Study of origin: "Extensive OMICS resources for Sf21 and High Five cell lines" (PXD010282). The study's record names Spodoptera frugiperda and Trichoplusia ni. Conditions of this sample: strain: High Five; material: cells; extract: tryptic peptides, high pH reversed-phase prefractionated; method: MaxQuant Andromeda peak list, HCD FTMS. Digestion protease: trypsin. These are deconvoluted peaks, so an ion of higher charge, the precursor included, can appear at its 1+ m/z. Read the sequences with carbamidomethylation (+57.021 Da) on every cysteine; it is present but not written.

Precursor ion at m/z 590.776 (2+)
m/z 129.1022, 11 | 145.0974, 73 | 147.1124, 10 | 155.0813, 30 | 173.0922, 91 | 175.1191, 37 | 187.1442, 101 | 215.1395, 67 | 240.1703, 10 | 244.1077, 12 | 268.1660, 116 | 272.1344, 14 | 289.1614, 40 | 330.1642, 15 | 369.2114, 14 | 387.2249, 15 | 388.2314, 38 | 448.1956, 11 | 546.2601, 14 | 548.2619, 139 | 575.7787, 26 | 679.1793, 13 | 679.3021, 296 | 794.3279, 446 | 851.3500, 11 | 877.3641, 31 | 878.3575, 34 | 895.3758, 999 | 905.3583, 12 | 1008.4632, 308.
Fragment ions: a2 (145.0974); b2-H2O (155.0813); b2 (173.0922); y1 (175.1191); internal TI-CO (187.1442); internal TI (215.1395); b3-H2O (268.1660); y2-NH3 (272.1344); y2 (289.1614); internal ITD (330.1642); b4-H2O (369.2114); b4 (387.2249); y3 (388.2314); y7^2+ (448.1956); y4 (548.2619); y5 (679.3021); y6 (794.3279); y7-H2O (877.3641); y7-NH3 (878.3575); y7 (895.3758); y8 (1008.4632)
Likeliest peptide: ATITDMCVNR [0.99]
Molecular formula: C46H81N15O17S2
Theoretical neutral mass: 1179.5376 Da
Intensity explained: 96%
Bond coverage: 8 of 9
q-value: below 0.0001
Protein: Cohesin subunit SA-1 isoform X1 (LOC113498292, A0A7E5W0K6)
Species: Trichoplusia ni
Precursor neutral mass: 1179.537 Da